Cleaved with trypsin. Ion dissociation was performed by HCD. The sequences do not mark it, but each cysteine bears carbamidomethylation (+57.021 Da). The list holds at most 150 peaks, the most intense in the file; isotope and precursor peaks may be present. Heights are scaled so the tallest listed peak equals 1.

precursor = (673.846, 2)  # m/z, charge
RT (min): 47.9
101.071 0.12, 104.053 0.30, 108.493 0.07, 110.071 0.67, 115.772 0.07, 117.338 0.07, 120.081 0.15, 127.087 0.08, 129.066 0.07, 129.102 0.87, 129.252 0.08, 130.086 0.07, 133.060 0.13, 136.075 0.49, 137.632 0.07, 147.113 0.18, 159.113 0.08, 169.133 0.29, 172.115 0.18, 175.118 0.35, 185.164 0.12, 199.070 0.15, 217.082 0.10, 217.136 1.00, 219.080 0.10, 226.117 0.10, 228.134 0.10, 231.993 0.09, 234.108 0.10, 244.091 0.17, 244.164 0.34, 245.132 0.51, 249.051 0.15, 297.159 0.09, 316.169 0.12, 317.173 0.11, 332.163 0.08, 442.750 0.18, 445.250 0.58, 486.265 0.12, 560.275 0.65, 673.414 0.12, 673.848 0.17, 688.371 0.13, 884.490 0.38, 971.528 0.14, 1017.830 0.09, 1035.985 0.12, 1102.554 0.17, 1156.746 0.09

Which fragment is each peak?
  104.053 M immonium
  175.118 y1
  217.136 a2
  219.080 internal MS
  245.132 b2
  332.163 internal IMS
  442.750 y8^2
  445.250 y4
  486.265 y9^2
  560.275 y5
  673.848 prec^2
  688.371 y6
  884.490 y8
  971.528 y9
  1102.554 y10

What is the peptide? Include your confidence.
MIMSPVKN(deam)NVGR (0.95)

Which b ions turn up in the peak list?
b2.

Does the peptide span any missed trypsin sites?
1 altogether: after K7.

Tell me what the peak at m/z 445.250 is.
The annotation at m/z 445.250 is y4, which stands for the last 4 residues (NVGR), charge 1+.